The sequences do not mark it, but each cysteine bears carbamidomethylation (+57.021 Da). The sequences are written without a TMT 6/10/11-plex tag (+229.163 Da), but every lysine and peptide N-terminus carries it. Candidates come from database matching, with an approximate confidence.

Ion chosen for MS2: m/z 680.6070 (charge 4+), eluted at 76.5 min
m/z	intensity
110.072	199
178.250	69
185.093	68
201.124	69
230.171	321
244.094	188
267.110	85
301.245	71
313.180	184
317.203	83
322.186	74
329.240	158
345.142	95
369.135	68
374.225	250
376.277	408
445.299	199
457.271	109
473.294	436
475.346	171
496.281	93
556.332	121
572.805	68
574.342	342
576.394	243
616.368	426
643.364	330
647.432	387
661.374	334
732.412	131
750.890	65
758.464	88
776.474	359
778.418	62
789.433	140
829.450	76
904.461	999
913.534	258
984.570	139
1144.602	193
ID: SGVTSAGDLTTDQICAHEATVK
How sure: secure, 99%
PTMs: only the fixed ones
Molecular formula: C108[13C]8H193N29[15N]2O41S
Theoretical neutral mass: 2718.3900 Da
Matched intensity: 84%
Backbone bonds with an ion: 17 of 21
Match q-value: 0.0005
Peak labels: 110.072 -> imm(H), 201.124 -> internal VT, 230.171 -> whole tag, 244.094 -> internal DQ, 267.110 -> internal HE, 317.203 -> b1, 345.142 -> internal TDQ, 369.135 -> internal CAH, 374.225 -> b2, 376.277 -> y1, 445.299 -> a3, 457.271 -> y6^2, 473.294 -> b3, 475.346 -> y2, 556.332 -> b4-H2O, 572.805 -> y8^2, 574.342 -> b4, 576.394 -> y3, 643.364 -> b5-H2O, 647.432 -> y4, 661.374 -> b5, 732.412 -> b6, 750.890 -> y11^2, 758.464 -> y5-H2O, 776.474 -> y5, 789.433 -> b7, 904.461 -> b8, 913.534 -> y6, 984.570 -> y7, 1144.602 -> y8

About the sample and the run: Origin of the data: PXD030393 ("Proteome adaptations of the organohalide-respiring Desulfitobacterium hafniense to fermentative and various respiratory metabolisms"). organism=Desulfitobacterium hafniense DCB-2. Recorded for this sample: strain: DCB-2; material: cells; extract: OFF-Gel peptide fraction; fraction: 02. The protein sample was treated with trypsin for digestion. The mass spectrometer used was Orbitrap Fusion Lumos, with HCD as the fragmentation method.